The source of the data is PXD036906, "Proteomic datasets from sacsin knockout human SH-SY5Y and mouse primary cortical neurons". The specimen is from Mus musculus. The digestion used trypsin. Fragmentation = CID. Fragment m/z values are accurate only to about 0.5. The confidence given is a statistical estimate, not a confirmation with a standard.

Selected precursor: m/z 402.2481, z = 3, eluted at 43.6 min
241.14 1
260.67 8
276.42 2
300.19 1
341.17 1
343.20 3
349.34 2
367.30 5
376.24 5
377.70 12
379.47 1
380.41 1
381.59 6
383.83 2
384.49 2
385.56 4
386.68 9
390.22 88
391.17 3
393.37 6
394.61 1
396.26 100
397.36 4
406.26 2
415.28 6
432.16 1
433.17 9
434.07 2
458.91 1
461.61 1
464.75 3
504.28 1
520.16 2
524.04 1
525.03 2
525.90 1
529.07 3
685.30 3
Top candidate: (tmt)-LTPGSSGK(tmt)
Assignment confidence: good
Modifications: a TMT 6/10/11-plex tag on the N-terminus and a TMT 6/10/11-plex tag on K8
Calculated mass: 1203.7229 Da
Precursor error: -0.3 ppm
Matched intensity: 50%
Bonds covered: 4 of 7
Source protein: G protein-regulated inducer of neurite outgrowth 1 (Gprin1, Q3UNH4)
Protein positions: 255-262
Taxon: Mus musculus
Peak labels:
m/z 260.67: y3^2
m/z 343.20: b1
m/z 376.24: y1
m/z 377.70: b6-H2O^2
m/z 386.68: b6^2
m/z 396.26: precursor-H2O^3
m/z 433.17: y2
m/z 434.07: y2+i
m/z 520.16: y3
m/z 685.30: b5